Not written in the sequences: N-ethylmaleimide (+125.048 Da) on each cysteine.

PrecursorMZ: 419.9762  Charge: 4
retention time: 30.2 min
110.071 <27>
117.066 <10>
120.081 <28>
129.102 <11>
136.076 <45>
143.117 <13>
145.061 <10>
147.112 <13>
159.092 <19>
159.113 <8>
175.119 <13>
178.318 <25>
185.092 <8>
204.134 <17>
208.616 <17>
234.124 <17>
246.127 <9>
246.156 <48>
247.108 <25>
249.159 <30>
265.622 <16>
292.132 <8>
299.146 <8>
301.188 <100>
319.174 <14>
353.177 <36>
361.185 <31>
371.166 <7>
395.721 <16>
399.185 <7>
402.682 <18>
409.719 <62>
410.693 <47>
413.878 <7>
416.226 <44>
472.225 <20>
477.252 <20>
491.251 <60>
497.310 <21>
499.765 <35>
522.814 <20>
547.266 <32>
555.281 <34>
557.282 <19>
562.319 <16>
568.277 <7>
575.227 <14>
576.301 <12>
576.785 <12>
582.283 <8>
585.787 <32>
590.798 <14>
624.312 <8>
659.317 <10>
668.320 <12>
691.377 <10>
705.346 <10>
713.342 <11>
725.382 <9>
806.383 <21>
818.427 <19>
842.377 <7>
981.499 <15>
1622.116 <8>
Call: PNRHEALYQAPVPGK [0.99]
Modifications: none | Theoretical neutral mass: 1675.8794 Da | Observed mass: 1675.876 Da | Cleavage: one end was not made by the enzyme | Stretches of unproven order: P1-A6, P11-V12
Labelled peaks: [(110.071, "imm. H"), (129.102, "y1-H2O+"), (136.076, "imm. Y"), (147.112, "y1+"), (204.134, "y2+"), (249.159, "y5++"), (301.188, "y3+"), (353.177, "b6++"), (409.719, "b7++"), (491.251, "b8++"), (497.310, "y5+"), (555.281, "b9++"), (582.283, "b10-NH3++"), (590.798, "b10++"), (705.346, "b6+"), (818.427, "b7+"), (981.499, "b8+")]

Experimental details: Organisms in this study: Yarrowia lipolytica and Rhodotorula toruloides. Sample conditions: strain: IFO0880; material: cells; method: label-free data-dependent acquisition, Orbitrap Fusion Lumos. Protein cleavage by trypsin. How were the ions fragmented? By HCD.